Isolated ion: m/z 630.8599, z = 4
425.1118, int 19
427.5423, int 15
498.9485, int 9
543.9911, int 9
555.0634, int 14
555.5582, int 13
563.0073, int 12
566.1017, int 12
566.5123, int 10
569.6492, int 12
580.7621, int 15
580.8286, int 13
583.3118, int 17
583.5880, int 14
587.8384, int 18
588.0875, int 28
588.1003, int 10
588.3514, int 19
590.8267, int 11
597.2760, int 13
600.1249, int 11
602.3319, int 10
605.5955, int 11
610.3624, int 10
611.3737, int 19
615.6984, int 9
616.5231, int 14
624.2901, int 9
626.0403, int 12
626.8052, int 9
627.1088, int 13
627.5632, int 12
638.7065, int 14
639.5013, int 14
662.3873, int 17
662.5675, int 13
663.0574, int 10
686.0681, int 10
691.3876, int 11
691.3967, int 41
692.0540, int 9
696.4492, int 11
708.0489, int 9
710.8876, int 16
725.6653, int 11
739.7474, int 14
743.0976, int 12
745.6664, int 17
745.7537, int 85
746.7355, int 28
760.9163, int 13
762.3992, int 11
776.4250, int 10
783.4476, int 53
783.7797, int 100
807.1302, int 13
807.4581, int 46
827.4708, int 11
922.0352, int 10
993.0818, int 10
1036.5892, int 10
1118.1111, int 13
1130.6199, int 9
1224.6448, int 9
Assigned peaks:
587.84	y20++++
588.09	y20++++ isotope
605.60	y21++++
638.71	y16+++
662.39	y17+++
691.40	y18+++
745.75	y19+++
783.45	y20+++
783.78	y20+++ isotope
807.13	y21+++
922.04	y15++
993.08	y17++
1036.59	y18++
1118.11	y19++
Putative peptide: TALYSAASKEKKLDQVEKELLR (confidence 0.90)
Modifications: none; Monoisotopic mass: 2519.3959 Da; Explained intensity: 39%; Cleavages seen: 7 of 21; From protein: ATP synthase peripheral stalk subunit OSCP, mitochondrial (Atp5po, Q9DB20); Location: 43-64; Protein's organism: Mus musculus; Precursor neutral mass: 2519.410 Da; Order not fixed by the main ion series: S8-R22

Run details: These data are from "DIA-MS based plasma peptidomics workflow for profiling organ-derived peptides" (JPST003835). Sample origin: Mus musculus. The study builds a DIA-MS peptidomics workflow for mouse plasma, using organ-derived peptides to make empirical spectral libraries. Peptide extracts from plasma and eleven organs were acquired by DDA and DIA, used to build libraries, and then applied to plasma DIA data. Sample conditions: material: liver; extract: endogenous peptide extract. Which protease was used? None; the peptides were measured undigested. Spectrometer: timsTOF HT.